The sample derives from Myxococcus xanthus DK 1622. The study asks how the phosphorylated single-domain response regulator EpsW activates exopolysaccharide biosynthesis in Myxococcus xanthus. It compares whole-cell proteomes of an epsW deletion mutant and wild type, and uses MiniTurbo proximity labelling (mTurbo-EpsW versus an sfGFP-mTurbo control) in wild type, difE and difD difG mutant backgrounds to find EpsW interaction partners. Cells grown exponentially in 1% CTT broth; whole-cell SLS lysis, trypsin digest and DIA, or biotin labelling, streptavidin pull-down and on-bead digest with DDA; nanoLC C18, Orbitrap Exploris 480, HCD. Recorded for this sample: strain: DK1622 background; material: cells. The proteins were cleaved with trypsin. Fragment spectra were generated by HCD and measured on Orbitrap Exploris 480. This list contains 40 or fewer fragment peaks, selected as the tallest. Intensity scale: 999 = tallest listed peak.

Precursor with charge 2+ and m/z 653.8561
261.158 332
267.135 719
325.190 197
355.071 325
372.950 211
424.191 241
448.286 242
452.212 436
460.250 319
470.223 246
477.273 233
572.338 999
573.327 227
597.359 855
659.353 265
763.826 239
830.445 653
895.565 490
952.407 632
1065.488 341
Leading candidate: LFAQLGAEPLTF [85%]
Mods: none; Molecular formula: C63H95N13O17; Calculated monoisotopic mass: 1305.6969 Da; Precursor mass error: +0.6 ppm; Bonds covered: 4 of 11; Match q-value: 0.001; Protein's organism: Myxococcus xanthus; Observed mass: 1305.698 Da; Specificity: one end was not made by the enzyme; Order taken from the database: L1-F2, A3-Q4, L5-E8, P9-L10, T11-F12
Annotation:
| m/z | ion |
|---|---|
| 261.158 | b2 |
| 267.135 | y2 |
| 460.250 | b4 |
| 477.273 | y4 |
| 659.353 | y6-H2O |
| 830.445 | b8 |